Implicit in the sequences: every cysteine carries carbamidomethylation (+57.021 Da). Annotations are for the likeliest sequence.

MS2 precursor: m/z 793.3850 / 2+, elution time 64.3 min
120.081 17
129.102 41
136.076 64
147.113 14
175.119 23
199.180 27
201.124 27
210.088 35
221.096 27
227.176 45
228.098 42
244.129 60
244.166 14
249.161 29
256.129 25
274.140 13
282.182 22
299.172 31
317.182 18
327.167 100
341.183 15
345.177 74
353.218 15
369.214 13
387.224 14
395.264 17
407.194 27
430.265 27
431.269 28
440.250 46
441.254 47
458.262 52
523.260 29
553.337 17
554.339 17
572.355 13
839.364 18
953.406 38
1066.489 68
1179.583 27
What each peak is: y1 175.119 | y4 523.260 | y7 839.364 | y8 953.406 | y9 1066.489 | y10 1179.583 | b3 244.129 | b4 407.194 | Y immonium 136.076
Proposed peptide: SGVYILNNSDAYNR
Posterior probability: 0.99
PTMs: none
Calculated mass: 1584.7532 Da
Matched intensity: 28%
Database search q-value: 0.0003
Neutral mass: 1584.755 Da

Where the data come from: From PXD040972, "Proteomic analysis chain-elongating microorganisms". Sample conditions: organism: Clostridium kluyveri-dominated enrichment culture; material: cell pellet; medium: mineral medium. Digestion of the proteins employed trypsin. Precursors were fragmented using HCD; instrument: Q Exactive.